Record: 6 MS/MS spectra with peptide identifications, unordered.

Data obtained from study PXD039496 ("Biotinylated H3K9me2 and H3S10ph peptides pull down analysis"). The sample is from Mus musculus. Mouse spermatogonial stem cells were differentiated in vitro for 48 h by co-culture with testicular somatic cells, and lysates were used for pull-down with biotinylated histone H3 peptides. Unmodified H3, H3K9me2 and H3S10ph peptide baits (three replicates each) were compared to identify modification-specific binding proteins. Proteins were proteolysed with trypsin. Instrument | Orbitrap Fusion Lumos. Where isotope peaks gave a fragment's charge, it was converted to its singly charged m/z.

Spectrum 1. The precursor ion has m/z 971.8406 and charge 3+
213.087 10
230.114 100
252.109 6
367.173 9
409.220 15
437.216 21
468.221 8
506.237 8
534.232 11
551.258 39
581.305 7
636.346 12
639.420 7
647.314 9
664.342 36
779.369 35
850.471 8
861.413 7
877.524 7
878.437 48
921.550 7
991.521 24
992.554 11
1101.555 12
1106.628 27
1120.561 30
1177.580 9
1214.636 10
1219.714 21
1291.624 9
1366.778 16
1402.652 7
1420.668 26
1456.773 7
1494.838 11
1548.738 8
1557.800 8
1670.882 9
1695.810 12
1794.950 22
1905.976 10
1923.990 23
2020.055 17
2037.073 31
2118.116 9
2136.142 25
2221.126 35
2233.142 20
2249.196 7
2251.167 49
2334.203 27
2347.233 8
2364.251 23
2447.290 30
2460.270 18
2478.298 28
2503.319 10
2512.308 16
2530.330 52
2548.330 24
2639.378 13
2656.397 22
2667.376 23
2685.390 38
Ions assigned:
409.220	a4
437.216	b4
534.232	b5-NH3
551.258	b5
636.346	a6
647.314	b6-NH3
664.342	b6
1101.555	b10-H2O
1106.628	y10
1219.714	y11
1366.778	y12
1402.652	b13-NH3
1494.838	y13
1794.950	y16
1905.976	y17-H2O
1923.990	y17
2020.055	y18-NH3
2037.073	y18
2118.116	y19-H2O
2136.142	y19
2233.142	y20-NH3
2460.270	y22-NH3
Possible sequences:
1. LGEHNINVLEGNEQFIDAANIIKHPK, 90%
Error: -5.0 ppm; Protein's organism: Mus musculus; Precursor neutral mass: 2912.500 Da; Residues the ladder does not order: L1-H4, G11-E13, D17-K26

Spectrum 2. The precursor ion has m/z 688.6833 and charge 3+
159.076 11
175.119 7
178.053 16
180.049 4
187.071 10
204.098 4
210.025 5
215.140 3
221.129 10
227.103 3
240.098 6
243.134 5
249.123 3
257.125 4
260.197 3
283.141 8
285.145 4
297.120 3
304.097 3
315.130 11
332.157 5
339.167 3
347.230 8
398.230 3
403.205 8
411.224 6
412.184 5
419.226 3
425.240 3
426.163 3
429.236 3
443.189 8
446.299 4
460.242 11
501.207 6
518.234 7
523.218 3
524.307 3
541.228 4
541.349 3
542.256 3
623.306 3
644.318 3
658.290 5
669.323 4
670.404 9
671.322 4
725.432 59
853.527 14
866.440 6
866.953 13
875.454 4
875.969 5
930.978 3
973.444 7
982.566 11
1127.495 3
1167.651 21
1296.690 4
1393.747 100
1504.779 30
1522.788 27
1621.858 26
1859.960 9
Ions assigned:
159.076	a2
175.119	y1
187.071	b2
227.103	internal-EP
257.125	internal-QQ
297.120	b3-H2O
315.130	b3
412.184	internal-PEGQ
426.163	b4-NH3
443.189	b4
541.228	internal-PEGQE
541.349	y5
542.256	b5
669.323	internal-PEGQEK
725.432	y7
853.527	y8
866.953	y16-NH3^2+
875.454	y16^2+
930.978	y17-NH3^2+
982.566	y9
1167.651	y11
1296.690	y12
1393.747	y13
1504.779	y14-H2O
1522.788	y14
1621.858	y15
1859.960	y17-H2O
Possible sequences:
1. DAQQVEPEGQEKPSPAVVR, 99%
Error: -0.1 ppm; Protein's organism: Mus musculus; Precursor neutral mass: 2063.028 Da; Residues the ladder does not order: D1-A2, G9-Q10, P13-S14, P15-V18

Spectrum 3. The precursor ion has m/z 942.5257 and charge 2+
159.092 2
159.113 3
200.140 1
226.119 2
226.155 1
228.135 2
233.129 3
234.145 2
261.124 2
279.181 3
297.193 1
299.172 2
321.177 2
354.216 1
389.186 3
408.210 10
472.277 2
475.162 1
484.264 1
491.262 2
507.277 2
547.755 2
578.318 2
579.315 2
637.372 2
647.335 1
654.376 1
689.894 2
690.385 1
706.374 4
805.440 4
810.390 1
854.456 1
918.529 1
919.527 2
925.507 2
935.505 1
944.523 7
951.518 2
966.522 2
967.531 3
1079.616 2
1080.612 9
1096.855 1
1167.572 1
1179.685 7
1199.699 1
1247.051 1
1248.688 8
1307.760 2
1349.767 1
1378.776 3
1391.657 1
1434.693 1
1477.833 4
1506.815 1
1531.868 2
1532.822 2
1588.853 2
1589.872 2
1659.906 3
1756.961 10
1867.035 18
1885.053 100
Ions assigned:
226.155	b2
234.145	y2
279.181	b3-H2O
297.193	b3
321.177	y3
354.216	b4
408.210	y4
507.277	y5
578.318	y6
637.372	b7
706.374	y7
805.440	y8
918.529	y9
966.522	b10
1079.616	b11
Possible sequences:
1. KPAGPSVSELIVQAVSSSK, 90%
Error: +0.2 ppm; Protein's organism: Mus musculus; Precursor neutral mass: 1883.037 Da; Residues the ladder does not order: K1-P2, P5-V7, S8-L10, S18-K19

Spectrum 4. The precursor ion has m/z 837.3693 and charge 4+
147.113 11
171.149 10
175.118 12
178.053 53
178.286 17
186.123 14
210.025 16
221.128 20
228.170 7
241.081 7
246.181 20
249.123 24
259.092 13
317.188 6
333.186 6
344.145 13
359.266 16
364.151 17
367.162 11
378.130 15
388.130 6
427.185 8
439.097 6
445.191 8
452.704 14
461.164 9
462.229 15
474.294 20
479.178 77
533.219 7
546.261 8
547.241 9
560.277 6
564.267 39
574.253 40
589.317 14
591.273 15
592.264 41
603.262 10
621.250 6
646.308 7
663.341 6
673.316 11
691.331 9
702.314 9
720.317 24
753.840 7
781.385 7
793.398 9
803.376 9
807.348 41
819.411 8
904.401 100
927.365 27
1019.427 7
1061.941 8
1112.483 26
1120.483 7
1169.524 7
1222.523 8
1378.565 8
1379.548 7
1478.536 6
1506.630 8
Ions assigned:
175.118	y1
186.123	b2
333.186	y3
367.162	internal-PGPD
445.191	internal-SEDI
452.704	y8^2+
462.229	y4
574.253	y5-NH3
591.273	y5
702.314	y6-H2O
720.317	y6
753.840	y13^2+
781.385	b8
803.376	y14^2+
807.348	y7
904.401	y8
1019.427	y9
1112.483	b11
1120.483	y10
1378.565	y12
1506.630	y13
Possible sequences:
1. GKPGPDTQSEDIEEEEVKEETDPSEEESAR, 99%
Error: -0.3 ppm; Protein's organism: Mus musculus; Precursor neutral mass: 3345.448 Da; Residues the ladder does not order: G1-K2, P3-Q8, S9-D11, I12-E16, S28-A29

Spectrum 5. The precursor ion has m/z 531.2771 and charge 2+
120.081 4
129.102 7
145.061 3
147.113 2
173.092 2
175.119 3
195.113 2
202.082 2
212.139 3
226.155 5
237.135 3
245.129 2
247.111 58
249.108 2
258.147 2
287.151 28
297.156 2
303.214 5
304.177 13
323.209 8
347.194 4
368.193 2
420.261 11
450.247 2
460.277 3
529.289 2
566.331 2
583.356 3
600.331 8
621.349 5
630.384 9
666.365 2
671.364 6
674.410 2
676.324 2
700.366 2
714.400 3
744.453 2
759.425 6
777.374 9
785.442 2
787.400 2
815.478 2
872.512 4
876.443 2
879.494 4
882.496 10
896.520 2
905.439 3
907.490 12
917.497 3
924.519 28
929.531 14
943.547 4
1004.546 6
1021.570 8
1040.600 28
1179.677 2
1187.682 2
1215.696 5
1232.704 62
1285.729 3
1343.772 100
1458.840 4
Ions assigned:
129.102	y1-H2O
145.061	b2
147.113	y1
202.082	b3
258.147	y2-H2O
347.194	y3
450.247	y9-H2O^2+
460.277	y4
630.384	y6
759.425	y7
917.497	y9
Possible sequences:
1. SGGTEGLLAEK, 90%
Error: -0.4 ppm; Protein's organism: Mus musculus; Precursor neutral mass: 1060.540 Da; Residues the ladder does not order: S1-G2, G6-L7, A9-E10

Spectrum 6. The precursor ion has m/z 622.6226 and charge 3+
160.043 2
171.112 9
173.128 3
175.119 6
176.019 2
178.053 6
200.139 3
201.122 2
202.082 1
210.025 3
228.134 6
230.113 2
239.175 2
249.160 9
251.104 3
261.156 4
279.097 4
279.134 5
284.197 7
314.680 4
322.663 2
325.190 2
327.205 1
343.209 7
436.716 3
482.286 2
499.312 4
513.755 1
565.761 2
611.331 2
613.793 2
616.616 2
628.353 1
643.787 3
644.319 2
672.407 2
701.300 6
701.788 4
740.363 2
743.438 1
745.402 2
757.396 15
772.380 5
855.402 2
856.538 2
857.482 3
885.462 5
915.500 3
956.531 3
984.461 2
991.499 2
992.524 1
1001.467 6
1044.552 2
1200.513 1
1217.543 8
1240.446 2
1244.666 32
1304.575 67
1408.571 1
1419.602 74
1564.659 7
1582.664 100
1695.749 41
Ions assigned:
171.112	b2
175.119	y1
251.104	internal-YD-CO
279.097	internal-YD
284.197	b3
314.680	y5^2+
343.209	y3
436.716	y7^2+
482.286	y4-NH3
499.312	y4
565.761	y9^2+
611.331	y5-NH3
616.616	precursor-H2O^3+
628.353	y5
643.787	y11-H2O^2+
701.300	y12-H2O^2+
701.788	y12-NH3^2+
740.363	y6-NH3
757.396	y6
855.402	y7-NH3
1001.467	y8
1200.513	y10-NH3
1217.543	y10
1304.575	y11
1419.602	y12
1564.659	y13-H2O
1582.664	y13
1695.749	y14
Possible sequences:
1. GLLYDSSEEDEERPAR, 99%
Error: +1.1 ppm; Protein's organism: Mus musculus; Precursor neutral mass: 1864.846 Da; Residues the ladder does not order: G1-L2, P14-A15